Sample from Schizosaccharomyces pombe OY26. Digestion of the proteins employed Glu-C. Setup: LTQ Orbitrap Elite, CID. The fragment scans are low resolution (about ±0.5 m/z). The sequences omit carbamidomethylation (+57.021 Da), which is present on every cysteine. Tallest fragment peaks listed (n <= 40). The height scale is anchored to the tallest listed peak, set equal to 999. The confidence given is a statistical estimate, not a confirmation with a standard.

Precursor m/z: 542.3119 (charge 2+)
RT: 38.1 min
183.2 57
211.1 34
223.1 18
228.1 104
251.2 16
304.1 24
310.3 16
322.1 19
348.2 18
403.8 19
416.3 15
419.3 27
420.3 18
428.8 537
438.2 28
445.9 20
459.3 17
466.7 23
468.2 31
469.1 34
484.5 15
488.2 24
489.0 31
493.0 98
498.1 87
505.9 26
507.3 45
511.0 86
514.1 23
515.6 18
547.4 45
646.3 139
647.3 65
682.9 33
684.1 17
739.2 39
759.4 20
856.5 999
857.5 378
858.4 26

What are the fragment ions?
* 304.1 = y2+
* 419.3 = y3+
* 547.4 = y4+
* 646.3 = y5+
* 759.4 = y6+
* 856.5 = y7+
* 428.8 = y7++
* 493.0 = y8++
* 228.1 = b2+
* 438.2 = b4+
* 211.1 = b2-NH3+
* 857.5 = y7+ isotope

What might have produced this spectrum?
VKPIVQDRE
How sure: 0.99

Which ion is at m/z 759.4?
The peak at m/z 759.4 belongs to y6+, i.e. the last 6 residues (IVQDRE), charge 1+.

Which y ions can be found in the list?
y2, y3, y4, y5, y6, y7 and y8.